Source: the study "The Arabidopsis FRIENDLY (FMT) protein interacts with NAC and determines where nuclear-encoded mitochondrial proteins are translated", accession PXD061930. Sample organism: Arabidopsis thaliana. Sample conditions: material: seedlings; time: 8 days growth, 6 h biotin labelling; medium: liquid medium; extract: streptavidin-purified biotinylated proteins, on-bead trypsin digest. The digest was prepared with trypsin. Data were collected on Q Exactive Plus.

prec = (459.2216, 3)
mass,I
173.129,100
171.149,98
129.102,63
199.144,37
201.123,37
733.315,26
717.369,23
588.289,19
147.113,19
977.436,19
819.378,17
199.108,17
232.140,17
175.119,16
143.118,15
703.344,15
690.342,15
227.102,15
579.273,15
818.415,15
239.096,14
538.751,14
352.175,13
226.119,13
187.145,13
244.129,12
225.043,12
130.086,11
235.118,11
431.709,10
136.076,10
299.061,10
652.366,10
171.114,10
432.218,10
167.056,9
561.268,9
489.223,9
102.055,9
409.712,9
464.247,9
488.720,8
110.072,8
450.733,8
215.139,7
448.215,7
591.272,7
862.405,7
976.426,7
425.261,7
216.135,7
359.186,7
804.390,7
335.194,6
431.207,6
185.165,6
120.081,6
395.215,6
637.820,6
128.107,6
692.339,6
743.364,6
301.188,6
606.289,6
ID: not identified
Measured neutral mass: 1374.643 Da